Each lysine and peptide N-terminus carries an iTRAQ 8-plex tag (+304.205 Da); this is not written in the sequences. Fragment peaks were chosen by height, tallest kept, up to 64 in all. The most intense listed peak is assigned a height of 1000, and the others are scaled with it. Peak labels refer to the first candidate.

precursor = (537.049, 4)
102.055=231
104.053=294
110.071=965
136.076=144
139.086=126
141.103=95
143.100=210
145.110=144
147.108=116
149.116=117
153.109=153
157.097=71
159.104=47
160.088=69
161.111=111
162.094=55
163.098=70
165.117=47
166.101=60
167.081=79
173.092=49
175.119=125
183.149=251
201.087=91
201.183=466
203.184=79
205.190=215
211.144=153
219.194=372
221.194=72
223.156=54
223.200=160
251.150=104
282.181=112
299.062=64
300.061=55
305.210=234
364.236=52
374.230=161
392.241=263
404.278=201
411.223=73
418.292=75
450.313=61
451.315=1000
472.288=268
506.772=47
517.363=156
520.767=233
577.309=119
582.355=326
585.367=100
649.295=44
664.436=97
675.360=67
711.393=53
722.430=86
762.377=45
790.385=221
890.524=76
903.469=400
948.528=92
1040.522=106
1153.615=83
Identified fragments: y1+ at 451.315, y2+ at 582.355, y3+ at 711.393, b1+ at 392.241, b4+ at 675.360, b5+ at 790.385, b6+ at 903.469, b7+ at 1040.522, b7++ at 520.767, b8+ at 1153.615, b8++ at 577.309, PIA internal at 282.181, PIAE internal at 411.223, PADDLH internal at 649.295, immonium E at 102.055, immonium M at 104.053, immonium H at 110.071, tag ion at 305.210
Match: SPADDLHLPIAEMK - high
PTMs: only the fixed ones | Monoisotopic mass: 2144.1761 Da | Bond coverage: 9 of 13 | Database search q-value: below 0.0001 | Taxon: Acanthochromis polyacanthus | Order not shown by the fragments: P2-D4, P9-A11

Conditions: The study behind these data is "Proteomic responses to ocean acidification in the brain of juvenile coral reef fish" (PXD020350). Sample origin: Acanthochromis polyacanthus. Recorded for this sample: material: whole brain; time: juvenile, 5 weeks old; extract: protein, tryptic peptides, SCX fractionated; mixed channels: control and elevated CO2 (short-term, long-term, inter-generational) for sensitive and tolerant parental phenotypes. Protease: trypsin. These spectra were measured on Q Exactive HF.